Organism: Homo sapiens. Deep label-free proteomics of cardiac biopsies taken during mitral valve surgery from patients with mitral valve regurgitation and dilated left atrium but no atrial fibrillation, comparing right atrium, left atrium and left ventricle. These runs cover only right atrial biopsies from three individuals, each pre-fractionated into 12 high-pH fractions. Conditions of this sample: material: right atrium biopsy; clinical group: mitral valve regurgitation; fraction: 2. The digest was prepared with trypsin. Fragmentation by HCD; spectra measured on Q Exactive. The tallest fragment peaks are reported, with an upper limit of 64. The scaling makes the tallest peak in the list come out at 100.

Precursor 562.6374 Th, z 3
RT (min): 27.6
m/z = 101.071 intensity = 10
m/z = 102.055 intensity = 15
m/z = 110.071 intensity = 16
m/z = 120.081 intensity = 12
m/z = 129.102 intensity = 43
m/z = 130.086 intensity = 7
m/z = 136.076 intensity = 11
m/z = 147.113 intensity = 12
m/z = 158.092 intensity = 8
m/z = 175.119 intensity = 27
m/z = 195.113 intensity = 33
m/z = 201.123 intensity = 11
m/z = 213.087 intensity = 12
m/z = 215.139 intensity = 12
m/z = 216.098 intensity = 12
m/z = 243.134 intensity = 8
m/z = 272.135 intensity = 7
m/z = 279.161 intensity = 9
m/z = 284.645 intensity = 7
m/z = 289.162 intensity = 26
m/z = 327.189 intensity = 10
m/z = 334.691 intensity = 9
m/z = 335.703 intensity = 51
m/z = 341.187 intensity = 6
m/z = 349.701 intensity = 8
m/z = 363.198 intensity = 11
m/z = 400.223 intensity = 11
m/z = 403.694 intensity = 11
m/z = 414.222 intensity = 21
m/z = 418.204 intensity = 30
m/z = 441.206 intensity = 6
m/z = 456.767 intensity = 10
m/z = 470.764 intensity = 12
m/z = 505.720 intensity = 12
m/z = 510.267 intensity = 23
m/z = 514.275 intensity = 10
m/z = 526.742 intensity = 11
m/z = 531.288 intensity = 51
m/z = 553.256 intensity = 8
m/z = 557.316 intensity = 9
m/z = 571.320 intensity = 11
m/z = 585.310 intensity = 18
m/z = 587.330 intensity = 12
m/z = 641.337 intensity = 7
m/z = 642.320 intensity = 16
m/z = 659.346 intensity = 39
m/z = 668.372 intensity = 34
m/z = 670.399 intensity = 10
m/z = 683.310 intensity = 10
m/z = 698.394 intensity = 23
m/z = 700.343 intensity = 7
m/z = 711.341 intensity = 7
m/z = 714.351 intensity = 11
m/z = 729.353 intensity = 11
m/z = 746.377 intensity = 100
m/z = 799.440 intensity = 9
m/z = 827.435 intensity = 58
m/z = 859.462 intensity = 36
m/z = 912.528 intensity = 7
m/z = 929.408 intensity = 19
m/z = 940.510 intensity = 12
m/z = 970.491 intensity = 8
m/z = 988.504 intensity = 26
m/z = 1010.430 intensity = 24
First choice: KRDNALELSQLENR
P(correct): 99%
Other candidates: none
Elemental formula: C69H120N24O25
Theoretical neutral mass: 1684.8856 Da
Mass error: +2.8 ppm
Matched intensity: 57%
Bonds covered: 10 of 13
Organism: Homo sapiens
Marked peaks:
m/z = 101.071 intensity = 10 ann = Imm-Q
m/z = 102.055 intensity = 15 ann = Imm-E
m/z = 110.071 intensity = 16 ann = ?
m/z = 120.081 intensity = 12 ann = ?
m/z = 129.102 intensity = 43 ann = ?
m/z = 130.086 intensity = 7 ann = ?
m/z = 136.076 intensity = 11 ann = ?
m/z = 147.113 intensity = 12 ann = ?
m/z = 158.092 intensity = 8 ann = y1-NH3+
m/z = 175.119 intensity = 27 ann = y1+
m/z = 195.113 intensity = 33 ann = ?
m/z = 201.123 intensity = 11 ann = int LS
m/z = 213.087 intensity = 12 ann = ?
m/z = 215.139 intensity = 12 ann = int LE-CO
m/z = 216.098 intensity = 12 ann = int SQ
m/z = 243.134 intensity = 8 ann = int LE
m/z = 272.135 intensity = 7 ann = y2-NH3+
m/z = 279.161 intensity = 9 ann = ?
m/z = 284.645 intensity = 7 ann = b5-NH3++
m/z = 289.162 intensity = 26 ann = y2+
m/z = 327.189 intensity = 10 ann = ?
m/z = 334.691 intensity = 9 ann = ?
m/z = 335.703 intensity = 51 ann = ?
m/z = 341.187 intensity = 6 ann = b6-NH3++
m/z = 349.701 intensity = 8 ann = b6++
m/z = 363.198 intensity = 11 ann = ?
m/z = 400.223 intensity = 11 ann = ?
m/z = 403.694 intensity = 11 ann = ?
m/z = 414.222 intensity = 21 ann = b7++
m/z = 418.204 intensity = 30 ann = y3+
m/z = 441.206 intensity = 6 ann = ?
m/z = 456.767 intensity = 10 ann = ?
m/z = 470.764 intensity = 12 ann = b8++
m/z = 505.720 intensity = 12 ann = ?
m/z = 510.267 intensity = 23 ann = ?
m/z = 514.275 intensity = 10 ann = b4+
m/z = 526.742 intensity = 11 ann = ?
m/z = 531.288 intensity = 51 ann = y4+
m/z = 553.256 intensity = 8 ann = ?
m/z = 557.316 intensity = 9 ann = a5+
m/z = 571.320 intensity = 11 ann = ?
m/z = 585.310 intensity = 18 ann = b5+
m/z = 587.330 intensity = 12 ann = ?
m/z = 641.337 intensity = 7 ann = y5-H2O+
m/z = 642.320 intensity = 16 ann = y5-NH3+
m/z = 659.346 intensity = 39 ann = y5+
m/z = 668.372 intensity = 34 ann = ?
m/z = 670.399 intensity = 10 ann = a6+
m/z = 683.310 intensity = 10 ann = ?
m/z = 698.394 intensity = 23 ann = b6+
m/z = 700.343 intensity = 7 ann = ?
m/z = 711.341 intensity = 7 ann = ?
m/z = 714.351 intensity = 11 ann = ?
m/z = 729.353 intensity = 11 ann = y6-NH3+
m/z = 746.377 intensity = 100 ann = y6+
m/z = 799.440 intensity = 9 ann = a7+
m/z = 827.435 intensity = 58 ann = b7+
m/z = 859.462 intensity = 36 ann = y7+
m/z = 912.528 intensity = 7 ann = ?
m/z = 929.408 intensity = 19 ann = ?
m/z = 940.510 intensity = 12 ann = ?
m/z = 970.491 intensity = 8 ann = y8-H2O+
m/z = 988.504 intensity = 26 ann = y8+
m/z = 1010.430 intensity = 24 ann = ?